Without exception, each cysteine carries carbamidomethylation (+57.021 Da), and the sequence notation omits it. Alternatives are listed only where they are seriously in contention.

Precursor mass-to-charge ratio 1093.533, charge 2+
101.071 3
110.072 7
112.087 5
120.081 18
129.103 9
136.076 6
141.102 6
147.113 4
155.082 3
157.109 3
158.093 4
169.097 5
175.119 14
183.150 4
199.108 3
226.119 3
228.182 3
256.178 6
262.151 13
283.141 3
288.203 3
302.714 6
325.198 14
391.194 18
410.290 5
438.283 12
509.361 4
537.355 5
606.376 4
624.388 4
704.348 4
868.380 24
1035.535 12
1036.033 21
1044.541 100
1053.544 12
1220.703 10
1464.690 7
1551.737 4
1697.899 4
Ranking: {"RVS(ph)IVSPLSLADSFQDESR": "99%"}
Formula: C90H149N26O35P
Calculated monoisotopic mass: 2185.0416 Da
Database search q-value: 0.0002
Protein's organism: Neurospora crassa
Order not shown by the fragments: R1-V2, S3-V5, P7-D12, S13-D16
Marked peaks: 175.119 (y1), 262.151 (y2), 391.194 (y3), 868.380 (y7), 1464.690 (y13), 1551.737 (y14), 256.178 (b2), 157.109 (y1-H2O), 158.093 (y1-NH3), 325.198 (b3-H3PO4), 438.283 (b4-H3PO4), 537.355 (b5-H3PO4), 624.388 (b6-H3PO4), 704.348 (b6-H2O), 1220.703 (b12-H3PO4), 1697.899 (b16-H3PO4), 228.182 (a2), 1044.541 (prec-H3PO4^2), 101.071 (immonium Q), 112.087 (immonium R-NH3), 120.081 (immonium F)

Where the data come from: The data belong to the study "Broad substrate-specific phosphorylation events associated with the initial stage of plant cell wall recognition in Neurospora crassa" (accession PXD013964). Source organism: Neurospora crassa. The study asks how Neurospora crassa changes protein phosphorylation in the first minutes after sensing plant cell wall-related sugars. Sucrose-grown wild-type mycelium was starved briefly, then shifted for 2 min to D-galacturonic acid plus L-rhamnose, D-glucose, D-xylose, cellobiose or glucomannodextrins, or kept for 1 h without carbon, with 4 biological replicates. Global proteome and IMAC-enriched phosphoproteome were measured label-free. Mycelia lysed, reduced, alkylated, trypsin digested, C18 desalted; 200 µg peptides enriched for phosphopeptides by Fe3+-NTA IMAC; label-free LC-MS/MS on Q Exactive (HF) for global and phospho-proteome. Sample conditions: strain: FGSC 2489; genotype: wild type; medium: Vogel's salts, pre-grown on 2% sucrose; treatment: glucomannodextrins; dose: 2 mM; time: 2 minute; extract: IMAC phosphopeptide enrichment. The digest was prepared with trypsin.